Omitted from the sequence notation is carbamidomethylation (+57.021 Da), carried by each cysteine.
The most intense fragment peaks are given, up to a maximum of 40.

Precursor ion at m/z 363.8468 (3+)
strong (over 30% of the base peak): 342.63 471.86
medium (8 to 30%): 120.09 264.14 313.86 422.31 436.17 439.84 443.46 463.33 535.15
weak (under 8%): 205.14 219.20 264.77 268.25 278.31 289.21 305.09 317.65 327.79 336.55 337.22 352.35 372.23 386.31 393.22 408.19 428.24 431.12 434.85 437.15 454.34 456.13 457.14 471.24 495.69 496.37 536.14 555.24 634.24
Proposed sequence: FGNHVVM[+15.9949]NR
Assignment confidence: 99%
PTMs: oxidation on M7; Cleavages seen: 7 of 8; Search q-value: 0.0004; Peptide ends: one end was not made by the enzyme; Residues whose order the peaks leave open: N8-R9
Assignments: 471.86 is y8^2+; 443.46 is y7^2+; 120.09 is immonium F; 535.15 is y4; 436.17 is y3; 456.13 is b4; 278.31 is b5^2+; 386.31 is y6^2+; 327.79 is b6^2+; 317.65 is y5^2+; 536.14 is y4 isotope; 205.14 is b2; 289.21 is y2; 634.24 is y5; 268.25 is y4^2+; 437.15 is y3 isotope; 555.24 is b5; 457.14 is b4 isotope

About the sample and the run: Conditions of this sample: run type: standard; material: synthetic tryptic peptide pool. Mass spectrometer: Orbitrap Fusion ETD. Fragmentation method: CID. Fragment tolerance: 0.5 m/z. The peptides are synthetic standards.